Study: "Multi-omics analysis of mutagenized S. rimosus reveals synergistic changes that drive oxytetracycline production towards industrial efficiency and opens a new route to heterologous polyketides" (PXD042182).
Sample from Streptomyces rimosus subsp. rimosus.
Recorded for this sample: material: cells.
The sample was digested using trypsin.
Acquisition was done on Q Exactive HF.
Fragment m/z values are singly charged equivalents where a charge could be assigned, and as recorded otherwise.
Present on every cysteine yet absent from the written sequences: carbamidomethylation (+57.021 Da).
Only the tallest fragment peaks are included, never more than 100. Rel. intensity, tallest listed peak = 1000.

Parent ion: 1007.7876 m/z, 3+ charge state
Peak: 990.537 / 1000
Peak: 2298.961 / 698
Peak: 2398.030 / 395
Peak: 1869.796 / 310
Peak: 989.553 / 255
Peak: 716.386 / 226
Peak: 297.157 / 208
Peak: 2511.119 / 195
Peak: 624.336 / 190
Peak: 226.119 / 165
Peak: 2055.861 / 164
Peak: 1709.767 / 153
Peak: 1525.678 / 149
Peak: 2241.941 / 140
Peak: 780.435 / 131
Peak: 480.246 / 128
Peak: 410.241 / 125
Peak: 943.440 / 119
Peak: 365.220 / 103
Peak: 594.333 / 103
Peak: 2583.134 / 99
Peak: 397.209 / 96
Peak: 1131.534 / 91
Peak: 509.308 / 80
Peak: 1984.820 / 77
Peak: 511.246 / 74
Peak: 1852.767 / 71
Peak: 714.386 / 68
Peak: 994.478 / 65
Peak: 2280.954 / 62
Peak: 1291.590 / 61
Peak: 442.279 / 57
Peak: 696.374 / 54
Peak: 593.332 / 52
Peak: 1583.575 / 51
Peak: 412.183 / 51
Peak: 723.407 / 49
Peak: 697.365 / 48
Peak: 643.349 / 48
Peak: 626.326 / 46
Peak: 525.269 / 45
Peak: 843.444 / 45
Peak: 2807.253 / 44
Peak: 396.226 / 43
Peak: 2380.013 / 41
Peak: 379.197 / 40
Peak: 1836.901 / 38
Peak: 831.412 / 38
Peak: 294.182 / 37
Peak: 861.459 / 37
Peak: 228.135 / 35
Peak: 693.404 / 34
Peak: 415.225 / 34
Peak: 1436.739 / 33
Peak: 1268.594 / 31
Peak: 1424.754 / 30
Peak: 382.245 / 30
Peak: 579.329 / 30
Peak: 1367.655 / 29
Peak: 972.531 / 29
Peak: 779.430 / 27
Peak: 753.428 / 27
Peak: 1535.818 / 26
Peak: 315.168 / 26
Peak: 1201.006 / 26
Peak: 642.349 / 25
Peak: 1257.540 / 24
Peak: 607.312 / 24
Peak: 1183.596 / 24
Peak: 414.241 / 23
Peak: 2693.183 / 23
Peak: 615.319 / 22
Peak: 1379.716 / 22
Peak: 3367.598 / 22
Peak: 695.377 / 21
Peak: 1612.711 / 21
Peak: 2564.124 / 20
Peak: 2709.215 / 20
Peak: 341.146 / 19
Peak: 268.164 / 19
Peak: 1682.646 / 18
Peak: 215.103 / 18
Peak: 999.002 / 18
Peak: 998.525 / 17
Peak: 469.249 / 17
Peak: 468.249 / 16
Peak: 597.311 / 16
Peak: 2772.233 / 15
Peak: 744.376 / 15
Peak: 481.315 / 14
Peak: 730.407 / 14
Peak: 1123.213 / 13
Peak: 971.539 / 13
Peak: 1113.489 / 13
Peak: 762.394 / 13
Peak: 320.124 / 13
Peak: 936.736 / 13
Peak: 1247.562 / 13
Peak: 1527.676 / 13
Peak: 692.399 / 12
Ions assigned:
579.329 y4
716.386 y5
831.412 y6
994.478 y7
1131.534 y8
1268.594 y9
1525.678 y11
1612.711 y12
1709.767 y13
1869.796 y14
1984.820 y15
2055.861 y16
2241.941 y17
2298.961 y18
2398.030 y19
2511.119 y20
1291.590 y21^2
2807.253 y23
215.103 b2
624.336 b6
723.407 b7
780.435 b8
1852.767 y14-NH3
2280.954 y18-H2O
2380.013 y19-H2O
2564.124 y21-H2O
2693.183 y22-NH3
607.312 b6-NH3
226.119 int. PQ
297.157 int. PQA
341.146 int. DPQ
410.241 int. PQAL
412.183 int. DPQA
509.308 int. PQALV
Sequences that fit:
  VDPQALVGWADCPSPCHHYDHQYLR	0.99
PTMs: only the fixed ones | Chemical formula: C133H189N39O39S2 | Theoretical neutral mass: 3020.3446 Da | Mass error: -1.2 ppm | Intensity explained: 54% | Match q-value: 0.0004 | Protein match: Ser or Arg-related nuclear matrix protein (SRIMR7_12400, A0ABY3YZN4) | Position in protein: 150-174 | Protein's organism: Streptomyces rimosus | Residues the ladder does not order: V1-D2, P3-Q4, P15-C16, Q22-R25